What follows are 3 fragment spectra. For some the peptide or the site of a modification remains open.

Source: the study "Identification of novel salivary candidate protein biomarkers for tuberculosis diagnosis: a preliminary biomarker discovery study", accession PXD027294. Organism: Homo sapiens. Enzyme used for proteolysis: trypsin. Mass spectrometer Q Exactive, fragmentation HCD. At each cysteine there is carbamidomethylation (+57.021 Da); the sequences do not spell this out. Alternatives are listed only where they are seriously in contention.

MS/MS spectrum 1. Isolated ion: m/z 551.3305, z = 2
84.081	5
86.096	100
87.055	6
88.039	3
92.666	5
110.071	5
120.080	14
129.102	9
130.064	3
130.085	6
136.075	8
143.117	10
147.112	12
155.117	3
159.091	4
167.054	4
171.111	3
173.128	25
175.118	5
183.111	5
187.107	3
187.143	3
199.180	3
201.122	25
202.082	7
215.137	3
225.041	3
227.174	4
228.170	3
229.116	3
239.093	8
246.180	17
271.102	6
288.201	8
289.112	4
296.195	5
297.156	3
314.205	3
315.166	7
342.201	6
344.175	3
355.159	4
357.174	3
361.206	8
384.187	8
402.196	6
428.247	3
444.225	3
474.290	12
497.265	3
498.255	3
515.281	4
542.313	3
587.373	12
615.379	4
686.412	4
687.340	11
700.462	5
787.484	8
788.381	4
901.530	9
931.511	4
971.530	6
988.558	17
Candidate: ISNSLILDVK [0.99]
Labelled peaks: 84.081 [imm K-NH3] | 86.096 [imm L/I] | 87.055 [imm N] | 88.039 [imm D] | 129.102 [y(1)-H2O] | 130.085 [y(1)-NH3] | 147.112 [y(1)] | 173.128 [a(2)] | 183.111 [b(2)-H2O] | 199.180 [int. LI-CO] | 201.122 [b(2)] | 202.082 [int. SN] | 227.174 [int. LI] | 228.170 [y(2)-H2O] | 229.116 [int. LD] | 246.180 [y(2)] | 271.102 [int. SNS-H2O] | 289.112 [int. SNS] | 296.195 [int. SLI-H2O] | 297.156 [b(3)-H2O] | 314.205 [int. SLI] | 315.166 [b(3)] | 342.201 [int. ILD] | 344.175 [y(3)-NH3] | 361.206 [y(3)] | 384.187 [b(4)-H2O] | 402.196 [b(4)] | 428.247 [int. NSLI] | 474.290 [y(4)] | 497.265 [b(5)-H2O] | 498.255 [b(5)-NH3] | 515.281 [b(5)] | 587.373 [y(5)] | 700.462 [y(6)] | 787.484 [y(7)] | 901.530 [y(8)] | 971.530 [y(9)-NH3] | 988.558 [y(9)]

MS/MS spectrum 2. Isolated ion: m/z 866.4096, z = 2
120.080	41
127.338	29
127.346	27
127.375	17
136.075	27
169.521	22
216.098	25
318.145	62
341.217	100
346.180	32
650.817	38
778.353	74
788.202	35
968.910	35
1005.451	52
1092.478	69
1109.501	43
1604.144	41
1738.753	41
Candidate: no peptide assigned

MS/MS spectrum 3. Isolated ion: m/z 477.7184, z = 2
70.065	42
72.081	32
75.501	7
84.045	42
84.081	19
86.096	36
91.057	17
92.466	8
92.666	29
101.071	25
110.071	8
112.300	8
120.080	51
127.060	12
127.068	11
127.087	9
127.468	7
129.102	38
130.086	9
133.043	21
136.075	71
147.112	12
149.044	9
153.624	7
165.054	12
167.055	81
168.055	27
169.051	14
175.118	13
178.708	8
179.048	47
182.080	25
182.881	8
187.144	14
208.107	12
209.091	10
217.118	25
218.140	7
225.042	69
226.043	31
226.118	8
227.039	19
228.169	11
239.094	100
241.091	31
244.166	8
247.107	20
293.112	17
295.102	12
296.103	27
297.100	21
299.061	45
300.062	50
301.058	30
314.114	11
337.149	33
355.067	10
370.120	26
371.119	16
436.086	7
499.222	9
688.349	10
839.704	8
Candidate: no confident match